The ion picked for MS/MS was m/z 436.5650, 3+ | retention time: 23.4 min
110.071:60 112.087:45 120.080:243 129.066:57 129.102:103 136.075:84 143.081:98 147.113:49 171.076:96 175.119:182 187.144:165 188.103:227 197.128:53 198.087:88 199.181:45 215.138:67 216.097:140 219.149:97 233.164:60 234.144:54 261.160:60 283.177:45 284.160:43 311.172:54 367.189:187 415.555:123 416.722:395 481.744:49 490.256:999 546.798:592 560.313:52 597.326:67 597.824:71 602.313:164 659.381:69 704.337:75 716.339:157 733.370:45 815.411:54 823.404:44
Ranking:
1. NTLFVSNNSRR	0.99
PTMs: none
Calculated monoisotopic mass: 1306.6742 Da
Backbone bonds with an ion: 6 of 10
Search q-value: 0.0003
Source protein: Chronophin (Pdxp, P60487)
Residues: 53-63
Taxon: Mus musculus
Precursor neutral mass: 1306.673 Da
Order taken from the database: S6-R10
Annotated peaks: 112.087 = imm(R-NH3) | 120.080 = imm(F) | 175.119 = y(1) | 187.144 = TL-CO internal | 188.103 = a(2) | 197.128 = TL-H2O internal | 198.087 = b(2)-H2O | 215.138 = TL internal | 216.097 = b(2) | 233.164 = LF-CO internal | 261.160 = LF internal | 311.172 = b(3)-H2O | 367.189 = y(6)++ | 416.722 = y(7)++ | 481.744 = y(8)-NH3++ | 490.256 = y(8)++ | 546.798 = y(9)++ | 597.326 = y(10)++ | 597.824 = y(10)++ 13C | 716.339 = y(6)-NH3 | 733.370 = y(6) | 815.411 = y(7)-NH3

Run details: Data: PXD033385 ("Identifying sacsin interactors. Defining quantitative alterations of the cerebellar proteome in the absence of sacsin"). Species in the dataset: Homo sapiens and Mus musculus. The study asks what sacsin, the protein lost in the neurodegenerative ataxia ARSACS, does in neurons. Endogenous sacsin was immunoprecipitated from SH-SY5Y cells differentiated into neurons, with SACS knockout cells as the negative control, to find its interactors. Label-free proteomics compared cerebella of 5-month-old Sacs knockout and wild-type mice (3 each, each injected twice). Recorded for this sample: strain: C57BL/6; material: cerebellum; genotype: Sacs knockout; extract: whole tissue lysate (8 M urea); method: Orbitrap Exploris 480. Digestion protease: trypsin. Precursors were fragmented using HCD.